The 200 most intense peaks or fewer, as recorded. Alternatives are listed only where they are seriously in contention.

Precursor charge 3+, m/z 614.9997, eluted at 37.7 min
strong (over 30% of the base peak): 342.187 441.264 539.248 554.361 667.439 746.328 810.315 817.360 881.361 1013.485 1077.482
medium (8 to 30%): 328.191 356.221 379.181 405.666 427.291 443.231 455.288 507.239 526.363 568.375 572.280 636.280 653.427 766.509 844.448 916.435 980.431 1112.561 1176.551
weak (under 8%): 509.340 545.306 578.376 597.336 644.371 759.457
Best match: IVVELIVPVAC[Propionamide]EQGM[Oxidation]R (prob. 0.90)
Theoretical neutral mass: 1841.9743 Da | Precursor error: +1.6 ppm | Matched intensity: 85% | Backbone bonds with an ion: 10 of 15 | Measured neutral mass: 1841.977 Da
Fragment ions:
379.181 → y3
507.239 → y4
636.280 → y5
810.315 → y6
405.666 → y6²⁺
881.361 → y7
980.431 → y8
1077.482 → y9
539.248 → y9²⁺
1176.551 → y10
441.264 → b4
554.361 → b5
667.439 → b6
766.509 → b7
572.280 → y5-CH4SO
746.328 → y6-CH4SO
817.360 → y7-CH4SO
916.435 → y8-CH4SO
1013.485 → y9-CH4SO
1112.561 → y10-CH4SO
526.363 → a5
356.221 → internal-ELI
455.288 → internal-VELI

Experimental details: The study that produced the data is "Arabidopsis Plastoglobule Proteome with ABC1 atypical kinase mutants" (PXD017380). The sample under study is from Arabidopsis thaliana. Sample conditions: strain: Col-0; time: 2.5 weeks growth; medium: soil, 16 hour photoperiod. Enzyme: trypsin. The peptides were measured on Q Exactive.